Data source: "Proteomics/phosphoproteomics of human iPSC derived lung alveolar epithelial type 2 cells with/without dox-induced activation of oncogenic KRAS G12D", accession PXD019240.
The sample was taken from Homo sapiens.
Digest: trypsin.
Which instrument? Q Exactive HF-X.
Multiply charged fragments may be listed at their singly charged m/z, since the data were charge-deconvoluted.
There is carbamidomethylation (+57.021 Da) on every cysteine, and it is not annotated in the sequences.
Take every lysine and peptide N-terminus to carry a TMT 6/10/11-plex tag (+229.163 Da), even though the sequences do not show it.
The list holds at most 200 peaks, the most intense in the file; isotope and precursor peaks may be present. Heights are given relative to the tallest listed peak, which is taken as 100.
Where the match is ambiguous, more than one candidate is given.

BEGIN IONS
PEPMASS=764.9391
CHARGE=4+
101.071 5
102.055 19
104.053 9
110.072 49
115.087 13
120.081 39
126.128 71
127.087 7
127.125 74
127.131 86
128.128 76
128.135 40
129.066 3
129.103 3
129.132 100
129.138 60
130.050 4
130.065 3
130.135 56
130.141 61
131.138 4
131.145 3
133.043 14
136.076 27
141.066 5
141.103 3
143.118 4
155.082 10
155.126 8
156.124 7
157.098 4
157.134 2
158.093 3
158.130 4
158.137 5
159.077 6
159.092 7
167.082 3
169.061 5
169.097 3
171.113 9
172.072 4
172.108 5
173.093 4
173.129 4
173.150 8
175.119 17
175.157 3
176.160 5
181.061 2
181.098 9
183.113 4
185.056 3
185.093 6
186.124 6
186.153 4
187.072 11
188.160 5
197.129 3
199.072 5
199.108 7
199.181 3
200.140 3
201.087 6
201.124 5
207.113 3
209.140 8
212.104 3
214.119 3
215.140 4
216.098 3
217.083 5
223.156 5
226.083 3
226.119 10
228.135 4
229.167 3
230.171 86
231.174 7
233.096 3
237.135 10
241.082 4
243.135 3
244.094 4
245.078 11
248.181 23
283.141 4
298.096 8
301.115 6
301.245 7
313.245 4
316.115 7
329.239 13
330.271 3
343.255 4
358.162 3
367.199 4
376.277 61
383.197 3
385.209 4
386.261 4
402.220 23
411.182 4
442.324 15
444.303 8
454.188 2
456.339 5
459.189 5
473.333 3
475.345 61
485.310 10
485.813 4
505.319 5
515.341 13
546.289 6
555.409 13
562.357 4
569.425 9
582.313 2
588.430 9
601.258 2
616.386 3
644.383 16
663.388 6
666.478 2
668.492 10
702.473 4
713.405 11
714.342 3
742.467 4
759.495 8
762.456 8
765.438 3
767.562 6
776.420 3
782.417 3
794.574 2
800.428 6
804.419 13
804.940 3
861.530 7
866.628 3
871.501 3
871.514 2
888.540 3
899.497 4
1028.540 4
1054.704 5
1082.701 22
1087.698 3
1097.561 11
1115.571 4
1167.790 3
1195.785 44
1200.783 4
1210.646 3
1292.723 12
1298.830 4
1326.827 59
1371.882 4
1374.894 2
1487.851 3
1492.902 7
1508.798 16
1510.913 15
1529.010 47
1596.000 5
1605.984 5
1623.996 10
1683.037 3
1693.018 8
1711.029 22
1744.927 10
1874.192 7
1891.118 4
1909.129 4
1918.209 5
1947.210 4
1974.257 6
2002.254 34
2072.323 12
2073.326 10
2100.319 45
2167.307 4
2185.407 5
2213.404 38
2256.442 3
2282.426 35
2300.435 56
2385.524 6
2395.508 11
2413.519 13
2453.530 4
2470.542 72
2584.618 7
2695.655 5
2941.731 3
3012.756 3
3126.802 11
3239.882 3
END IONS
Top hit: GDPIKILMPSLSPTMEEGNIVK
Confidence: 99%
PTMs: only the fixed ones
Elemental formula: C128[13C]12H237N28[15N]3O39S2
Theoretical neutral mass: 3055.7270 Da
Precursor mass error: +0.1 ppm
From protein: Pyruvate dehydrogenase protein X component, mitochondrial (PDHX, O00330)
Residues: 54-75
Stretches of unproven order: G1-D2, P3-K5, P9-S10, P13-T14, M15-E16
What each peak is:
| m/z | ion |
|---|---|
| 102.055 | immonium E |
| 104.053 | immonium M |
| 126.128 | tag reporter |
| 127.125 | tag reporter |
| 127.131 | tag reporter |
| 128.128 | tag reporter |
| 128.135 | tag reporter |
| 129.132 | tag reporter |
| 129.138 | tag reporter |
| 130.135 | tag reporter |
| 130.141 | tag reporter |
| 131.138 | tag reporter |
| 131.145 | tag reporter |
| 230.171 | cleaved tag |
| 231.174 | cleaved tag isotope |
| 301.115 | internal EGN |
| 316.115 | internal EEG |
| 376.277 | y1+ |
| 385.209 | internal PSLS |
| 402.220 | b2+ |
| 459.189 | internal PTME |
| 475.345 | y2+ |
| 485.310 | b5++ |
| 485.813 | b5++ isotope |
| 588.430 | y3+ |
| 702.473 | y4+ |
| 742.467 | y5-NH3+ |
| 759.495 | y5+ |
| 794.574 | internal PIKIL |
| 871.514 | y6-NH3+ |
| 888.540 | y6+ |
| 1054.704 | a6+ |
| 1082.701 | b6+ |
| 1167.790 | a7+ |
| 1195.785 | b7+ |
| 1298.830 | a8+ |
| 1326.827 | b8+ |
| 1492.902 | b10-H2O+ |
| 1510.913 | b10+ |
| 1596.000 | a11+ |
| 1605.984 | b11-H2O+ |
| 1623.996 | b11+ |
| 1683.037 | a12+ |
| 1693.018 | b12-H2O+ |
| 1711.029 | b12+ |
| 1891.118 | b14-H2O+ |
| 1909.129 | b14+ |